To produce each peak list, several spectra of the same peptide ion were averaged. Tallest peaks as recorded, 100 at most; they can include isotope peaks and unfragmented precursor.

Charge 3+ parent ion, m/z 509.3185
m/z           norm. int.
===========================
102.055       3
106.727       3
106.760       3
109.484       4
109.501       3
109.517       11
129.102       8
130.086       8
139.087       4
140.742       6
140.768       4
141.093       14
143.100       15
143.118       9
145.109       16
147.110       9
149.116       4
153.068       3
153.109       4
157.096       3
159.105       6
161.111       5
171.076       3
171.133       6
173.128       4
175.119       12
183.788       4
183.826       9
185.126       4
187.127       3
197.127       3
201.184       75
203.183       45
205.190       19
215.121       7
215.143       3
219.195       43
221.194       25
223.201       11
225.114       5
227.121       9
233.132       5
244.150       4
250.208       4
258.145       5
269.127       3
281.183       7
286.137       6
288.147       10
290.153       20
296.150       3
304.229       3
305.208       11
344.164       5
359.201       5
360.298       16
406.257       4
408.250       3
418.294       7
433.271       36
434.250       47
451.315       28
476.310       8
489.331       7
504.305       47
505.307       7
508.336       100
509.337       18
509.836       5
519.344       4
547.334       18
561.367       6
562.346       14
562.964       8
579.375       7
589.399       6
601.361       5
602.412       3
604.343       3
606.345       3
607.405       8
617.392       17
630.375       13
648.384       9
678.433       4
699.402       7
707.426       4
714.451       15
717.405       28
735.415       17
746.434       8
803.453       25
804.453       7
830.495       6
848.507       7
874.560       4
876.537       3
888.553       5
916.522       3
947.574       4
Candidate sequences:
1. [+304.2054]-ELTSLVQK[+304.2054] (0.99)
Mods: an iTRAQ 8-plex tag on the N-terminus and an iTRAQ 8-plex tag on K8; Theoretical neutral mass: 1524.9337 Da; Explained intensity: 21%; Bonds covered: 7 of 7; Order taken from the database: none
Labelled peaks:
ion	m/z
immonium E	102.06
whole tag	305.21
a1	406.26
b1	434.25
y1	451.32
a2	519.34
b2	547.33
y2-H2O	561.37
y2-NH3	562.35
y2	579.38
b3-H2O	630.38
b3	648.38
y3	678.43
a4	707.43
b4-H2O	717.41
b4	735.42
b5-H2O	830.50
b5	848.51
b6	947.57

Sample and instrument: The origin of the sample is Arabidopsis thaliana. Fragmentation method: HCD.